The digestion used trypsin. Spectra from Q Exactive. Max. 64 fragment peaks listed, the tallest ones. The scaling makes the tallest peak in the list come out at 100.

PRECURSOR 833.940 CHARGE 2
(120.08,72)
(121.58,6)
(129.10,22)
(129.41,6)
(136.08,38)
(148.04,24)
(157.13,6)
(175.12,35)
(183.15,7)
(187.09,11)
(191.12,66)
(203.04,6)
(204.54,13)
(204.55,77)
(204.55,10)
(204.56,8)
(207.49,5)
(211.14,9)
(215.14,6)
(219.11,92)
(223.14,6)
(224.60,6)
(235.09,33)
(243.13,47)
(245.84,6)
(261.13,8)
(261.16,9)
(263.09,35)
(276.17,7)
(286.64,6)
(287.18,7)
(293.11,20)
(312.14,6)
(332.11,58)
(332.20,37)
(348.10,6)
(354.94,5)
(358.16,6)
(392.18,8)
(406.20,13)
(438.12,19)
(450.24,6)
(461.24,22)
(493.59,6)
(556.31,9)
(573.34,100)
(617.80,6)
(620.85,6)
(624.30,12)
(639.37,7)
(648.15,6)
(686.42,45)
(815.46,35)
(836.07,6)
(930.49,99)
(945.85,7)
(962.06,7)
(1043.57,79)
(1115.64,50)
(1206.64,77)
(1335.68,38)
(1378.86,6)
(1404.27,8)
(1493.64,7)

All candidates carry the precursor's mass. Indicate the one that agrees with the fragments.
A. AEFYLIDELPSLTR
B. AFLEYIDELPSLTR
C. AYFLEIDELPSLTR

Selected: B, AFLEYIDELPSLTR. b and y ions with a match: 8 for A, 13 for B and 8 for C.

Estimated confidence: 0.99
What each peak is: 120.08 imm(F), 136.08 imm(Y), 175.12 y1, 183.15 internal-LP-CO, 191.12 a2, 211.14 internal-LP, 215.14 internal-LT, 219.11 b2, 243.13 internal-LE, 261.16 internal-FL, 276.17 y2, 293.11 internal-EY, 332.20 b3, 358.16 internal-IDE, 392.18 internal-YID, 406.20 internal-LEY, 461.24 b4, 556.31 y5-NH3, 573.34 y5, 624.30 b5, 686.42 y6, 815.46 y7, 930.49 y8, 1043.57 y9, 1206.64 y10, 1335.68 y11